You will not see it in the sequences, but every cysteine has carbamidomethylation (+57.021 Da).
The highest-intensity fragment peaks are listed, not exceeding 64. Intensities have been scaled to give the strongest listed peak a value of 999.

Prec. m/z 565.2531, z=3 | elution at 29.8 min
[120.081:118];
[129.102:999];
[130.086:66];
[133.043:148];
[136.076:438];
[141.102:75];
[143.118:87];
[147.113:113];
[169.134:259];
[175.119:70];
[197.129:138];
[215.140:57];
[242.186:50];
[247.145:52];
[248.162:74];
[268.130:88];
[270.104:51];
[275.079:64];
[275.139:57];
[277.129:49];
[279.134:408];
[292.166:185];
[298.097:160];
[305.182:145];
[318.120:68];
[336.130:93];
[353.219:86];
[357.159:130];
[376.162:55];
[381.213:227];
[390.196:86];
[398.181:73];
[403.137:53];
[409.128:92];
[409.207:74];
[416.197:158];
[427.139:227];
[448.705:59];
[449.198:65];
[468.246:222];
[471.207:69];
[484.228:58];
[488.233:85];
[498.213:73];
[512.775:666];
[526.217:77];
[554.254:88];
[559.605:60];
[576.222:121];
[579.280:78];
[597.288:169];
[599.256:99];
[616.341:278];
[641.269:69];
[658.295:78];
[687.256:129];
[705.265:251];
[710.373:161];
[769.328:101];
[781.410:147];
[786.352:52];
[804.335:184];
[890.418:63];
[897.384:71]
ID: YKPVCNQVECHPY [near certain]
Precursor mass error: -0.8 ppm | Explained intensity: 31% | Backbone bonds with an ion: 6 of 12 | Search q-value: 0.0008 | Neutral mass: 1692.737 Da | Residues the ladder does not order: Y1-K2, P3-Q7, P12-Y13
Peaks accounted for:
136.08 Imm-Y
279.13 y2
705.27 y5
427.14 internal-ECH
292.17 b2
804.34 y6
416.20 y3
133.04 Imm-C(cam)
357.16 internal-PVC
687.26 y5-H2O
576.22 y4
599.26 internal-PVCNQ
409.13 internal-ECH-H2O
398.18 y3-H2O
890.42 b7
275.14 b2-NH3
403.14 internal-CNQ

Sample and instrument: The enzyme used for digestion was trypsin. Fragmentation used: HCD.